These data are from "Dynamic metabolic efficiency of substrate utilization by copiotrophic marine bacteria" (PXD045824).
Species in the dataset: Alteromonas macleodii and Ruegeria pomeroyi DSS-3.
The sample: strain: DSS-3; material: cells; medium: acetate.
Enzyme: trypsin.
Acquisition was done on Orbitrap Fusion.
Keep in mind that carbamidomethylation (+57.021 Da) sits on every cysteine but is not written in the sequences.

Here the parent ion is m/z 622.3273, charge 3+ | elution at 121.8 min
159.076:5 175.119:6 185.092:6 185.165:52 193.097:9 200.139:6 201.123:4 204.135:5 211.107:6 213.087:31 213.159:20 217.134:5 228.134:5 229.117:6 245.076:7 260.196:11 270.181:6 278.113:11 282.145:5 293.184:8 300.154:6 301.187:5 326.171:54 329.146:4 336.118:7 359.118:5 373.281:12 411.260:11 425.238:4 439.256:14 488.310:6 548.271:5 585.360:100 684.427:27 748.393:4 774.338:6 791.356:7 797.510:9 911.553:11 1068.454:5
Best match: LVGYDENYNLVPDLLK
Match confidence: 99%
Mods: none | Calculated monoisotopic mass: 1863.9618 Da | Cleavages seen: 11 of 15 | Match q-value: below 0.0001 | Source protein: Oligopeptide ABC transporter, periplasmic oligopeptide-binding protein (SPO0560, Q5LVY4) | Residues: 97-112 | Organism: Ruegeria pomeroyi | Measured neutral mass: 1863.960 Da | Order taken from the database: L1-V2, Y4-D5, E6-N7, L15-K16
Labelled peaks:
159.076 5 none
175.119 6 none
185.092 6 PD-CO internal
185.165 52 a2
193.097 9 none
200.139 6 NL-CO internal
201.123 4 DL-CO internal
204.135 5 none
211.107 6 none
213.087 31 PD internal
213.159 20 b2
217.134 5 none
228.134 5 NL internal
229.117 6 DL internal
245.076 7 DE internal
260.196 11 y2
270.181 6 b3
278.113 11 NY internal
282.145 5 none
293.184 8 y5++
300.154 6 none
301.187 5 none
326.171 54 PDL internal
329.146 4 none
336.118 7 GYD internal
359.118 5 DEN internal
373.281 12 y3
411.260 11 none
425.238 4 LVPD internal
439.256 14 PDLL internal
488.310 6 y4
548.271 5 b5
585.360 100 y5
684.427 27 y6
748.393 4 none
774.338 6 none
791.356 7 b7
797.510 9 y7
911.553 11 y8
1068.454 5 b9